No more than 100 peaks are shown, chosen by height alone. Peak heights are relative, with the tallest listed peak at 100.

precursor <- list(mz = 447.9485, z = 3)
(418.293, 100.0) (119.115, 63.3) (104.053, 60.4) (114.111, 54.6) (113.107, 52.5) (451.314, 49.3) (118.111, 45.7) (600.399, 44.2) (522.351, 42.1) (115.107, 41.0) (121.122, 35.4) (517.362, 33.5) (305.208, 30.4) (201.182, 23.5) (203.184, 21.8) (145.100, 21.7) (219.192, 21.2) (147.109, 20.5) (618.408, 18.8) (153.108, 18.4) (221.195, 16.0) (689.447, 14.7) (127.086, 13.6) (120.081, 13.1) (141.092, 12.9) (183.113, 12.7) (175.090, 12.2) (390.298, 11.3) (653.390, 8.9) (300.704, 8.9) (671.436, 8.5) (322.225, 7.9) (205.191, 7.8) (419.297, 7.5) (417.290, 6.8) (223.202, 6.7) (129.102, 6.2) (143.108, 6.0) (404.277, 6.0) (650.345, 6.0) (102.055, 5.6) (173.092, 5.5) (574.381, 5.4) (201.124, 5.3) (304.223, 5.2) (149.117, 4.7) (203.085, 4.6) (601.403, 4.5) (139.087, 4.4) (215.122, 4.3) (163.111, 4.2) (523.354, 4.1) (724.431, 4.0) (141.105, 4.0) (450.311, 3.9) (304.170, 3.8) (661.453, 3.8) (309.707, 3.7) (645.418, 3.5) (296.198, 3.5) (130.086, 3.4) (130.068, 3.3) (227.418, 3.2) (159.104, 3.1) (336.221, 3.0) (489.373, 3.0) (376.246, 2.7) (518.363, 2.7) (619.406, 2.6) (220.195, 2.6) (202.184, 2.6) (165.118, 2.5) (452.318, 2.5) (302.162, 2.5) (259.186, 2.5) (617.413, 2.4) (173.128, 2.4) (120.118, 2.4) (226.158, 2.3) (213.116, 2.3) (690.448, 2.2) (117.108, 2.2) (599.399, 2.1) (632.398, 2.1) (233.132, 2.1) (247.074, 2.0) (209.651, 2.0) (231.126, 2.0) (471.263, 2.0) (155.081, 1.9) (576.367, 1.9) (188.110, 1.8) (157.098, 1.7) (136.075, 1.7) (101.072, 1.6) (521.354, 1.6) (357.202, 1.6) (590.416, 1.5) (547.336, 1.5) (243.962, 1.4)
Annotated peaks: 104.053: immonium M, 113.107: reporter, 114.111: reporter, 115.107: reporter, 117.108: reporter, 118.111: reporter, 119.115: reporter, 120.118: reporter, 121.122: reporter, 155.081: int(TA-H2O), 173.092: int(TA), 173.128: int(VT-CO), 175.090: int(AM-CO), 183.113: int(VT-H2O), 201.124: int(VT), 203.085: int(AM), 226.158: y1 2+, 305.208: cleaved tag, 390.298: a1, 418.293: b1, 419.297: b1 13C, 451.314: y1, 452.318: y1 13C, 517.362: b2, 518.363: b2 13C, 522.351: y2, 523.354: y2 13C, 590.416: a3, 600.399: b3-H2O, 601.403: b3-H2O 13C, 618.408: b3, 653.390: y3, 661.453: a4, 671.436: b4-H2O, 689.447: b4, 690.448: b4 13C, 724.431: y4
First choice: [iTRAQ8plex]-IVTAMAK[iTRAQ8plex]
ID confidence: 99%
Alternative assignments: none found
Formula: C46[13C]14H108N14[15N]2O15S
Precursor mass error: -5.5 ppm
Backbone bonds with an ion: 6 of 6
Stretches of unproven order: none

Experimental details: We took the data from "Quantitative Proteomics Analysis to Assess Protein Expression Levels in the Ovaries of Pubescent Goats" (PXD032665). The sample was prepared from Capra hircus. Sample details: strain: Anhui white goat; material: ovary; itraq mix: prepubertal and pubertal ovaries. Proteins were proteolysed with trypsin. Acquired on Q Exactive HF.